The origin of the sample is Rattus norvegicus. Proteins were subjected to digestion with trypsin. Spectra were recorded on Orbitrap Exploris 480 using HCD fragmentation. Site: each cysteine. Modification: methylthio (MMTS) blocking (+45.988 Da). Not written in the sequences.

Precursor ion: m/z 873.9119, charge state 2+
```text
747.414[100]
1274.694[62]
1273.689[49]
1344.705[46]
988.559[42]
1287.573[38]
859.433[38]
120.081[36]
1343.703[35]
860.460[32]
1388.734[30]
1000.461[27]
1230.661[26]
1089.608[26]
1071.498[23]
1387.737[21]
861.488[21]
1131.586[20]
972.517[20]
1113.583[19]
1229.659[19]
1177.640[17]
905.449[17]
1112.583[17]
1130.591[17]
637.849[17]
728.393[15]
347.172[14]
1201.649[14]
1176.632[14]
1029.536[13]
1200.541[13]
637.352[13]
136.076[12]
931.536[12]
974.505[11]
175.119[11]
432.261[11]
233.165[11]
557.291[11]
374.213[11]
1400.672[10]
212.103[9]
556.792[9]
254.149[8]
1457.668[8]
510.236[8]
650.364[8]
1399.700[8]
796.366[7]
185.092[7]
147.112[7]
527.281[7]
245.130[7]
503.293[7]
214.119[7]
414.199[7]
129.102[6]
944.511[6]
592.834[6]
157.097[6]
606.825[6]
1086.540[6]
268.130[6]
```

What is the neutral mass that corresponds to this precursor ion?
By the relation M = (m/z − 1.00728) × 2, M is 1745.809 Da.

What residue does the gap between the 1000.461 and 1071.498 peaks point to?
Taking the difference yields 71.037, in agreement with alanine (A), residue mass 71.037.

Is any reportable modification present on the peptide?
No modifications to list.

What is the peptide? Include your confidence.
AAFGLSEAGFNTACLTK
Conf.: 0.99

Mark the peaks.
147.112: y1, 510.236: y4, 796.366: y7, 1000.461: y9, 1071.498: y10, 1200.541: y11, 1287.573: y12, 1400.672: y13, 1457.668: y14, 347.172: b4, 129.102: y1-H2O, 120.081: F immonium

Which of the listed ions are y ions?
y1, y4, y7, y9, y10, y11, y12, y13 and y14.

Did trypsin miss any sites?
Count: 0.

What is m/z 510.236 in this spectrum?
m/z 510.236 corresponds to y4, i.e. the last 4 residues (CLTK), charge 1+.